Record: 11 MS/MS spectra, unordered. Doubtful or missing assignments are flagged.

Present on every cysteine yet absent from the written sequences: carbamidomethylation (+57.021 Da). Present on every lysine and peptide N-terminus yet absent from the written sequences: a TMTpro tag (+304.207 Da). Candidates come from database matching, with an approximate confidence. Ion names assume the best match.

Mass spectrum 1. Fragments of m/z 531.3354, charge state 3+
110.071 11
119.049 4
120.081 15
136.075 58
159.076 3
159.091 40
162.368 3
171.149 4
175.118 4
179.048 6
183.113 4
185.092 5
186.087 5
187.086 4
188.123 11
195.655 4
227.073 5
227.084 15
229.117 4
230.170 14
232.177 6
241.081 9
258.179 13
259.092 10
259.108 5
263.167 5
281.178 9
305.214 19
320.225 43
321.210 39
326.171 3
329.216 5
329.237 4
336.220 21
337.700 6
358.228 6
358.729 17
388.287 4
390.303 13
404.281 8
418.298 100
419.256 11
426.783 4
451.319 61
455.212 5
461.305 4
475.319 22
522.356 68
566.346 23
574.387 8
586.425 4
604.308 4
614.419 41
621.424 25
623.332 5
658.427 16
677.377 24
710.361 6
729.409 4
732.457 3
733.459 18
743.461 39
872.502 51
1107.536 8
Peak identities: [(305.214, "tag ion"), (326.171, "PVE internal"), (390.303, "a1+"), (418.298, "b1+"), (451.319, "y1+"), (455.212, "PVEE internal"), (522.356, "y2+"), (586.425, "a3+"), (614.419, "b3+"), (621.424, "y3+"), (743.461, "b4+"), (872.502, "b5+")]
Ranking:
  LPVEEVVAK - 98%
Modified residues: only the fixed ones | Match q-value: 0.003

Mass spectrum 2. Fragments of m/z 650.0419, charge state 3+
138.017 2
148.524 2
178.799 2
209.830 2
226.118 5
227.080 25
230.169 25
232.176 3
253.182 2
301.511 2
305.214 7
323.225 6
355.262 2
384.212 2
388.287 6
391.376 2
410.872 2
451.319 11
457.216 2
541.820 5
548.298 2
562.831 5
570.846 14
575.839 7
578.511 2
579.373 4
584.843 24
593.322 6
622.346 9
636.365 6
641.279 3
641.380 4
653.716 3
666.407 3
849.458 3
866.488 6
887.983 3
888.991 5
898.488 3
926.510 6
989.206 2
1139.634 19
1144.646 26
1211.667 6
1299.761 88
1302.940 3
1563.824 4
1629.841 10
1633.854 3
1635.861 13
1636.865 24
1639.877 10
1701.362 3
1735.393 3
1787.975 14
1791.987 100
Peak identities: [(305.214, "tag ion"), (451.319, "y1+"), (541.820, "b4++"), (579.373, "y2+"), (666.407, "y3+"), (849.458, "y5-NH3+"), (866.488, "y5+"), (1211.667, "b5+")]
Ranking:
  KETDEASQK - 80%

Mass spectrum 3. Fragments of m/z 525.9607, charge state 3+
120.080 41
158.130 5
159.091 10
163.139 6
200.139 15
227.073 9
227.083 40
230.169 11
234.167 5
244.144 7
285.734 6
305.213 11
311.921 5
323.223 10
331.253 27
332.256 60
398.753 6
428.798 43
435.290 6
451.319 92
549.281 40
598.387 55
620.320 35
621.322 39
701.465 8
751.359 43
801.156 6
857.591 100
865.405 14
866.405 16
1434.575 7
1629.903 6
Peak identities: [(120.080, "F immonium"), (305.213, "tag ion"), (451.319, "y1+"), (549.281, "b2+"), (598.387, "y2+"), (620.320, "b3+"), (751.359, "b4+"), (865.405, "b5+")]
Ranking:
  EDAMNLFK - 95%
Modified residues: only the fixed ones | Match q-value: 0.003

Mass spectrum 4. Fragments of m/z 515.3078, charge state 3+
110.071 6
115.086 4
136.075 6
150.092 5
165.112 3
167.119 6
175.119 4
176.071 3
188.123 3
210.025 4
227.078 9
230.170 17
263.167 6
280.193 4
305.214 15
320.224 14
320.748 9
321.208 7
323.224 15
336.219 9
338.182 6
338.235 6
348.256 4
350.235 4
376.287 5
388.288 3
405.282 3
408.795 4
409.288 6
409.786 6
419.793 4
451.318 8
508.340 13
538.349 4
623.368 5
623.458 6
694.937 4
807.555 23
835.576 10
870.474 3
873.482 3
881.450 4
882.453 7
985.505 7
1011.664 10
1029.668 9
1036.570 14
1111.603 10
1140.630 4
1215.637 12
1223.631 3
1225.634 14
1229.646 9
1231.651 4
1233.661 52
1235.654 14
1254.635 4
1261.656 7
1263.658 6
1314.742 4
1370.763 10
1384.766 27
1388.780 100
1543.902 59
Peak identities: [(136.075, "Y immonium"), (305.214, "tag ion"), (376.287, "a1+"), (451.318, "y1+"), (508.340, "y2+"), (623.368, "y3+"), (1036.570, "b6+"), (1140.630, "y7+"), (1543.902, "parent+")]
Ranking:
  VPTRYDGK - 65%

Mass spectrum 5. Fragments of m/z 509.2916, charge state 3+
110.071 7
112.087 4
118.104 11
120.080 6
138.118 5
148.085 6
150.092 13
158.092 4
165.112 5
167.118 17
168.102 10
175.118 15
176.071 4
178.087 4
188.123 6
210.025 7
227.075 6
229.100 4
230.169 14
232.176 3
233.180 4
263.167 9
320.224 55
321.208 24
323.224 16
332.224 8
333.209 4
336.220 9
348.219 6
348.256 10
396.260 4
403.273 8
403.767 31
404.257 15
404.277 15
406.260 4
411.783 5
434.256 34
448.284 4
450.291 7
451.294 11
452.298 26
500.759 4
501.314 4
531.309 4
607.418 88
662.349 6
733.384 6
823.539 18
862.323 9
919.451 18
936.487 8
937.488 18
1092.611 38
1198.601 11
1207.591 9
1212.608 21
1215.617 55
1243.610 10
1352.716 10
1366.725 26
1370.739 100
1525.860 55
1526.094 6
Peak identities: [(112.087, "R-NH3 immonium"), (158.092, "y1-NH3+"), (175.118, "y1+"), (406.260, "a1+"), (434.256, "b1+"), (531.309, "b2+"), (607.418, "y2+"), (662.349, "b3+"), (733.384, "b4+"), (919.451, "b6+"), (1092.611, "y7+"), (1525.860, "parent+")]
Ranking:
  EPMAADKR - 80%

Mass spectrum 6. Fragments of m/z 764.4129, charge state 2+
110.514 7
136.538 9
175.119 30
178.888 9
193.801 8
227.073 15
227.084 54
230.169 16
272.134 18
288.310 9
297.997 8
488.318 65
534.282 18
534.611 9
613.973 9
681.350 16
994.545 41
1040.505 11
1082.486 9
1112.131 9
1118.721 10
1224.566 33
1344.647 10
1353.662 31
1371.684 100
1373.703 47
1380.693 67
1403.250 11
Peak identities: [(175.119, "y1+"), (488.318, "y4+"), (534.282, "b2+"), (681.350, "b3+"), (994.545, "y8+"), (1040.505, "b6+")]
Ranking:
  NDFIMDSLLR - 70%

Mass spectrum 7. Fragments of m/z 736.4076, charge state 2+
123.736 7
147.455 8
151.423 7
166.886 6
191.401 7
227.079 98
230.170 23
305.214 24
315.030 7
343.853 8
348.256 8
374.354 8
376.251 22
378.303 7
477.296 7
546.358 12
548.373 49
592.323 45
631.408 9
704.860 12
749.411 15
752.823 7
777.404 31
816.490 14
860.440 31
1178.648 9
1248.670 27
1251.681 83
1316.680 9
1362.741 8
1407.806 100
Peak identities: [(305.214, "tag ion"), (348.256, "a1+"), (376.251, "b1+"), (477.296, "b2+"), (548.373, "y2+"), (592.323, "b3+"), (631.408, "y3-CH4SO+"), (749.411, "a5+"), (777.404, "b5+"), (816.490, "y5-CH4SO+"), (860.440, "b6-CH4SO+")]
Ranking:
  ATDANM(ox)PK - 80%

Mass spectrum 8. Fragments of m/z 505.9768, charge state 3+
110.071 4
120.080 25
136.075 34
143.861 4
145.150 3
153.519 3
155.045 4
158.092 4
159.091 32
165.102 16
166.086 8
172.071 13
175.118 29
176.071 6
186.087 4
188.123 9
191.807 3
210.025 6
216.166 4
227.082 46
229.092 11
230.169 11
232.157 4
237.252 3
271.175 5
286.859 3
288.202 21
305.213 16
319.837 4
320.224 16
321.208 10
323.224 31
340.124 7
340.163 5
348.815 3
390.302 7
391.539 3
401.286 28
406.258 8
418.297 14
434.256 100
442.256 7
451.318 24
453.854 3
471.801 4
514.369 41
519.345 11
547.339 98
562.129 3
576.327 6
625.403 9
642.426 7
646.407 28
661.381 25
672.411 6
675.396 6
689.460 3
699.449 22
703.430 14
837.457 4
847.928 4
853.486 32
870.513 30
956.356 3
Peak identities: [(158.092, "y1-NH3+"), (172.071, "GN internal"), (175.118, "y1+"), (186.087, "GQ internal"), (229.092, "GNG internal"), (271.175, "y2-NH3+"), (288.202, "y2+"), (305.213, "tag ion"), (401.286, "y3+"), (406.258, "a1+"), (434.256, "b1+"), (514.369, "y4+"), (519.345, "a2+"), (547.339, "b2+"), (625.403, "y5-NH3+"), (642.426, "y5+"), (646.407, "b3+"), (699.449, "y6+"), (703.430, "b4+"), (853.486, "y8-NH3+"), (870.513, "y8+")]
Ranking:
  ELVGNGQLLLR - 99%
Modified residues: only the fixed ones | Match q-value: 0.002

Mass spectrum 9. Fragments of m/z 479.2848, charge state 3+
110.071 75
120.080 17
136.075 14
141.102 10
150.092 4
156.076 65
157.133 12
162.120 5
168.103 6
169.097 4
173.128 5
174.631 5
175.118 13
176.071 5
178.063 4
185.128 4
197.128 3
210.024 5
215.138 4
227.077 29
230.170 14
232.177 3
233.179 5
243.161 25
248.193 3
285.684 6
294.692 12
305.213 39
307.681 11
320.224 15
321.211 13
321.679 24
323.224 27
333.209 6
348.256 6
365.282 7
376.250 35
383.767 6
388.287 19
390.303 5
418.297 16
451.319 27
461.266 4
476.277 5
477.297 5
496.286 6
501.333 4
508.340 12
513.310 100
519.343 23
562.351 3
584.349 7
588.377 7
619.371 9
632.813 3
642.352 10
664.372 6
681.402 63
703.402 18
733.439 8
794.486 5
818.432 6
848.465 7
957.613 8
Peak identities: [(110.071, "H immonium"), (175.118, "y1+"), (305.213, "tag ion"), (321.679, "b3++"), (348.256, "a1+"), (376.250, "b1+"), (496.286, "y4-NH3+"), (513.310, "b2+"), (584.349, "y5+"), (642.352, "b3+"), (664.372, "y6-NH3+"), (681.402, "y6+"), (794.486, "y7+")]
Ranking:
  AHELPAPQLR - 70%

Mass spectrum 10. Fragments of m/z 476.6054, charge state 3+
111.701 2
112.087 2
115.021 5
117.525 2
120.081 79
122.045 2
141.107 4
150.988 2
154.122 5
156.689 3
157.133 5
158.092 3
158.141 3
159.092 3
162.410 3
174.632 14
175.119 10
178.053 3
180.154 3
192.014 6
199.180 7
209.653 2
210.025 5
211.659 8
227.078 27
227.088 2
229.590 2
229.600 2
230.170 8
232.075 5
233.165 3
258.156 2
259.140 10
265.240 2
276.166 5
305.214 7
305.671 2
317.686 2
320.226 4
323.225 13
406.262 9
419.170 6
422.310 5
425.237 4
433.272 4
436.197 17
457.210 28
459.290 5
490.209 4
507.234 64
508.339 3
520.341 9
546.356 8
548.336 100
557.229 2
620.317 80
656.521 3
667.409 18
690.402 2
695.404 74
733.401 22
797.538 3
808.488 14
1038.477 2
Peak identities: [(112.087, "R-NH3 immonium"), (120.081, "F immonium"), (158.092, "y1-NH3+"), (175.119, "y1+"), (232.075, "AC internal"), (258.156, "y2-H2O+"), (259.140, "y2-NH3+"), (276.166, "y2+"), (305.214, "tag ion"), (406.262, "b1+"), (419.170, "y3-NH3+"), (436.197, "y3+"), (459.290, "b2-H2O+"), (490.209, "y4-NH3+"), (507.234, "y4+"), (520.341, "a3+"), (548.336, "b3+"), (620.317, "y5+"), (667.409, "a4+"), (695.404, "b4+"), (733.401, "y6+"), (808.488, "b5+")]
Ranking:
  TAAFIIACTR - 99%
Modified residues: only the fixed ones | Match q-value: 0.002

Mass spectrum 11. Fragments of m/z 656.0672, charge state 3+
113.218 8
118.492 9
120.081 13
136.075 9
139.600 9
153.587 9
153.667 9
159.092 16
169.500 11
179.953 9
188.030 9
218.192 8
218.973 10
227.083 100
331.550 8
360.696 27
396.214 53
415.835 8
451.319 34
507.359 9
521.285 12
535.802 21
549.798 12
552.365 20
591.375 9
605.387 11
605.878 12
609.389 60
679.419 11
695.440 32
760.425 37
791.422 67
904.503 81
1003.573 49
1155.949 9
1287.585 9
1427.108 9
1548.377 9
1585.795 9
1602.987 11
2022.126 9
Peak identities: [(451.319, "y1+"), (552.365, "y2+"), (591.375, "y3-H2O+"), (609.389, "y3+"), (679.419, "y11-NH3++"), (791.422, "b5+"), (904.503, "b6+"), (1003.573, "b7+")]
Ranking:
  GETQALVVAALGTK - 90%
Modified residues: only the fixed ones | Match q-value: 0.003

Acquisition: Digestion enzyme: trypsin. Data were collected on Orbitrap Exploris 480. Where isotope peaks gave a fragment's charge, it was converted to its singly charged m/z.